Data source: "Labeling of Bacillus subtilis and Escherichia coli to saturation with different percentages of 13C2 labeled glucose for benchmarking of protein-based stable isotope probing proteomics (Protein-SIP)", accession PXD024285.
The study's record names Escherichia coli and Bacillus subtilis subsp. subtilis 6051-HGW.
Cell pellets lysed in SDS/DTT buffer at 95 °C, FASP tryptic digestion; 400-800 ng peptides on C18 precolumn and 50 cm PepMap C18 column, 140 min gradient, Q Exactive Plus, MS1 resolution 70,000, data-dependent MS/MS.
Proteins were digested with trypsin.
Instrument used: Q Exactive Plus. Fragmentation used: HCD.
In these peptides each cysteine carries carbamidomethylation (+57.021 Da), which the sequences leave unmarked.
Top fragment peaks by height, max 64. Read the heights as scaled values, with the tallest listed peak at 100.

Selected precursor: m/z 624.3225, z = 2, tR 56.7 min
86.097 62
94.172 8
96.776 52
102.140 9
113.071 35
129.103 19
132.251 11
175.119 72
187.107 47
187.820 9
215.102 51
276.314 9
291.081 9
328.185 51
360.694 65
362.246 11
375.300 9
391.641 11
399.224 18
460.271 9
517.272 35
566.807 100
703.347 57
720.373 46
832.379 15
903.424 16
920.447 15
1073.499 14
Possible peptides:
  DVIAEPYRER (prob. 0.99)
Mods: none
Calculated monoisotopic mass: 1246.6306 Da
Bonds covered: 7 of 9
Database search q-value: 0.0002
Order not shown by the fragments: P6-Y7, R8-E9
Assigned peaks: 86.097 Imm-L/I, 175.119 y1, 187.107 a2, 215.102 b2, 328.185 b3, 360.694 y5(2+), 399.224 b4, 460.271 y3, 517.272 y8(2+), 566.807 y9(2+), 703.347 y5-NH3, 720.373 y5, 832.379 y6-NH3, 903.424 y7-NH3, 920.447 y7